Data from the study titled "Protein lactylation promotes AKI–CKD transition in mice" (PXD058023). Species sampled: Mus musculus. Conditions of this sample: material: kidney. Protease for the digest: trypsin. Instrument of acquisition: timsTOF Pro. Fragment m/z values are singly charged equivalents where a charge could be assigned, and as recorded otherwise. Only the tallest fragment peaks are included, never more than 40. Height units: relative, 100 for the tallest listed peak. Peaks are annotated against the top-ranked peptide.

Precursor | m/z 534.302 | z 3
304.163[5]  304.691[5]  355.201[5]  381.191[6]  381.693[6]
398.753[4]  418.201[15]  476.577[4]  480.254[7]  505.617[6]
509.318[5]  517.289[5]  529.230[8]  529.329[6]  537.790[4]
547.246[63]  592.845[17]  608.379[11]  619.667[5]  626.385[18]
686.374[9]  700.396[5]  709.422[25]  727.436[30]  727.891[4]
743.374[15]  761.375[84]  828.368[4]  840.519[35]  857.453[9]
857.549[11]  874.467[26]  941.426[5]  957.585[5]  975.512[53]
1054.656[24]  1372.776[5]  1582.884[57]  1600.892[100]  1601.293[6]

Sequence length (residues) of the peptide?
13 residues long.

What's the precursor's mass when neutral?
Neutral mass: 1599.884 Da; formula: (m/z − 1.00728) × 3.

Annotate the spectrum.
y2 = 304.163; b6-H2O 2+ = 304.691; y5 2+ = 381.191; y3 = 418.201; b5-H2O = 509.318; y4-H2O = 529.230; y8 2+ = 537.790; y4 = 547.246; b6-H2O = 608.379; b6 = 626.385; y11 2+ = 686.374; b7-H2O = 709.422; b7 = 727.436; y12-H2O 2+ = 727.891; y5-H2O = 743.374; y5 = 761.375; b8 = 840.519; y6-NH3 = 857.453; y6 = 874.467; y7 = 975.512; b9 = 1054.656; prec = 1600.892

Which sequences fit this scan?
KTPVTVTLK[hydroxyisobutyryl]ENER - good